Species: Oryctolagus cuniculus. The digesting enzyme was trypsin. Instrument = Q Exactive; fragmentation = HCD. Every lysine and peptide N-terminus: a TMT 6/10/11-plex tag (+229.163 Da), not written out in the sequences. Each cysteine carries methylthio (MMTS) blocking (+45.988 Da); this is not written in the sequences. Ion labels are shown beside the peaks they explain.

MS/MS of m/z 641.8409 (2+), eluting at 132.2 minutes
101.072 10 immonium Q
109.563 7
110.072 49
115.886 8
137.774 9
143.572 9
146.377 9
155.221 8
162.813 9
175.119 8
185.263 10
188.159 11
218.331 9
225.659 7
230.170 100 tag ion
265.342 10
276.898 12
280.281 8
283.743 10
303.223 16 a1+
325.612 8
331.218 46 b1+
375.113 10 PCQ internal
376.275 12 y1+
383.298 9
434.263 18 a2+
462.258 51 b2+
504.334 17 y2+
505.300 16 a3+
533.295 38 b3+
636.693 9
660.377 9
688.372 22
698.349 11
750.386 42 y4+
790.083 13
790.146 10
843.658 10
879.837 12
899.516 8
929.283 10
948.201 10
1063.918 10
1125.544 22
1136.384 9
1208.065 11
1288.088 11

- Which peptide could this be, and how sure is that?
  TMAPCQK, highly likely

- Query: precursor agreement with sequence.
  Using the theoretical m/z of 641.8397, one obtains an error of +1.8 ppm.

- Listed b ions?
  b1, b2 and b3.